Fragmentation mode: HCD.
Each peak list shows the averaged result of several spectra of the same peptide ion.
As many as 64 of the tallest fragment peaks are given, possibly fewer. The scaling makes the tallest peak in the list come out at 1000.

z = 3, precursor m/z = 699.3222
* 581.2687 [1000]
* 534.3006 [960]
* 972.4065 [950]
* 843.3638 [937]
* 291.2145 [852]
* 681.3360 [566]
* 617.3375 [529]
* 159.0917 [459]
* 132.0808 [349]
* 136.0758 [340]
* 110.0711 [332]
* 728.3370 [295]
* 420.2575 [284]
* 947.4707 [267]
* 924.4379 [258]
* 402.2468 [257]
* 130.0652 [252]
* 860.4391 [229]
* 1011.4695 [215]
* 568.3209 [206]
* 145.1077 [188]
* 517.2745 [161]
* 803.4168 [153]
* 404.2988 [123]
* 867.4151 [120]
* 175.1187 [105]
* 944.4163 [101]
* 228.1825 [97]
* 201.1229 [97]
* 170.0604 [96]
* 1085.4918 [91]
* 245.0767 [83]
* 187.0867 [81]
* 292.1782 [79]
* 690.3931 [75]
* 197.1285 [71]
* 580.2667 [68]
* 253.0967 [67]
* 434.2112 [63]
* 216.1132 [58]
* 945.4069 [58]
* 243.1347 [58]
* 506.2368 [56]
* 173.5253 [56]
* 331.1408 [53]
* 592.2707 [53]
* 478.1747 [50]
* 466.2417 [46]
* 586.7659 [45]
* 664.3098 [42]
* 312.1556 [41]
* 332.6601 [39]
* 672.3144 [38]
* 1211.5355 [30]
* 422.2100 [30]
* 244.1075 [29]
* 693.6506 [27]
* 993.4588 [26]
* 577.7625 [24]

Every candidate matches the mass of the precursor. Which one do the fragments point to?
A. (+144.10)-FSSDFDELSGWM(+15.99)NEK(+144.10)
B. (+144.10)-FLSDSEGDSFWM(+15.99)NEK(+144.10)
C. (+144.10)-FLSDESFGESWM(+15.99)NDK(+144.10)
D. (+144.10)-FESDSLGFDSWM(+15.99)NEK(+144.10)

A - (+144.10)-FSSDFDELSGWM(+15.99)NEK(+144.10). Looking at matched b and y ions, we get 16 for A, 7 for B, 2 for C and 7 for D.

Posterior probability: 0.99
Fragment matches: y1+ at 291.2145; y2+ at 420.2575; y3+ at 534.3006; y4+ at 681.3360; y5+ at 867.4151; y5++ at 434.2112; y6+ at 924.4379; y7+ at 1011.4695; y7++ at 506.2368; b1+ at 292.1782; b3+ at 466.2417; b4+ at 581.2687; b5+ at 728.3370; b6+ at 843.3638; b7+ at 972.4065; b8+ at 1085.4918; y2-H2O+ at 402.2468; y3-NH3+ at 517.2745; y4-CH4SO+ at 617.3375; y4-NH3+ at 664.3098; y4-NH3++ at 332.6601; y5-CH4SO+ at 803.4168; y6-CH4SO+ at 860.4391; y7-CH4SO+ at 947.4707; y7-H2O+ at 993.4588; b10-H2O+ at 1211.5355; a7+ at 944.4163; precursor-NH3+++ at 693.6506; int(LS) at 201.1229; int(GW-CO) at 216.1132; int(EL) at 243.1347; int(GW) at 244.1075; int(DE) at 245.0767; int(SGW) at 331.1408; int(SGWM(+15.99)) at 478.1747; Imm-W at 159.0917; intact tag at 145.1077; a7+ 13C at 945.4069